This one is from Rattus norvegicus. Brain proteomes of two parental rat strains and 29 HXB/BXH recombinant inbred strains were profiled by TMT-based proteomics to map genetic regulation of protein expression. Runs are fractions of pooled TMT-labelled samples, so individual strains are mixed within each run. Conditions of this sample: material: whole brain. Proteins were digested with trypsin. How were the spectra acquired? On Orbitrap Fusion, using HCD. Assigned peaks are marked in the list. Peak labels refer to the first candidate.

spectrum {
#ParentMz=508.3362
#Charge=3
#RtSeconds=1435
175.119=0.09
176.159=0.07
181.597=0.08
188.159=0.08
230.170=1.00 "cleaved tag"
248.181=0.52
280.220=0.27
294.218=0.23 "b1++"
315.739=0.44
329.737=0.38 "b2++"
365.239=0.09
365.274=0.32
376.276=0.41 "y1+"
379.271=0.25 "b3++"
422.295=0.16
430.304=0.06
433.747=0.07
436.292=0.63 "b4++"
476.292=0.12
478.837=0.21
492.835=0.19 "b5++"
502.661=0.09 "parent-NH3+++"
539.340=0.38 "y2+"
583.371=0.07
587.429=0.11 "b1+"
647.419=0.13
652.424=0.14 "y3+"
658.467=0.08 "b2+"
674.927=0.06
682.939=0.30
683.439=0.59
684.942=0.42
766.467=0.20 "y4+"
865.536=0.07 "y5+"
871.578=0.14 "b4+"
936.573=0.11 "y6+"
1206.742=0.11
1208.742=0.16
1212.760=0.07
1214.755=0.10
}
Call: [TMT6plex]-K[TMT6plex]AVNLYK[TMT6plex]
Probability correct: 99%
Competing matches: n/a
PTMs: a TMT 6/10/11-plex tag on the N-terminus, a TMT 6/10/11-plex tag on K1 and a TMT 6/10/11-plex tag on K7
Chemical formula: C63[13C]12H126N13[15N]3O16
Theoretical neutral mass: 1521.9851 Da
Error: +1.1 ppm
Bond coverage: 6 of 6
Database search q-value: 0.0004
From protein: Spermidine/spermine N1-acetyltransferase family member 2 (Sat2, A0A0G2K1J8)
Position in protein: 219-225
Taxon: Rattus norvegicus
Residues whose order the peaks leave open: none